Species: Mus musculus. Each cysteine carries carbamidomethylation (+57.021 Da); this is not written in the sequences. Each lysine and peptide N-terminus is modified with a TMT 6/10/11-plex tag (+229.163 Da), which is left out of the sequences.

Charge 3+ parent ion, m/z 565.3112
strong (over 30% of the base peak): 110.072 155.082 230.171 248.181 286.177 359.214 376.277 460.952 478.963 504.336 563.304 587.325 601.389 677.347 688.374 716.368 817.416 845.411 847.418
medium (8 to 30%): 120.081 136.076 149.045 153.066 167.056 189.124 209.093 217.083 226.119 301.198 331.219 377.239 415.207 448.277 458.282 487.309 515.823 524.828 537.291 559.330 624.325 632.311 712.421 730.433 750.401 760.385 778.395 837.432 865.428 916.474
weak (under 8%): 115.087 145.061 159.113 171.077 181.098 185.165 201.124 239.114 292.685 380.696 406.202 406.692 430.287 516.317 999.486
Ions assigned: 376.277 is y1, 504.336 is y2, 601.389 is y3, 301.198 is y3²⁺, 730.433 is y4, 377.239 is b1, 448.277 is b2, 563.304 is b3, 677.347 is b4, 778.395 is b5, 865.428 is b6, 487.309 is y2-NH3, 292.685 is y3-NH3²⁺, 712.421 is y4-H2O, 760.385 is b5-H2O, 847.418 is b6-H2O, 750.401 is a5, 837.432 is a6, 120.081 is immonium F, 230.171 is intact tag
Possible peptides: {"FAN[Deamidated]NTSVEPQK": "95%"}
Modified residues: deamidation on N3 | Calculated mass: 1692.9088 Da | Precursor error: +1.7 ppm | Protein's organism: Mus musculus | Order taken from the database: none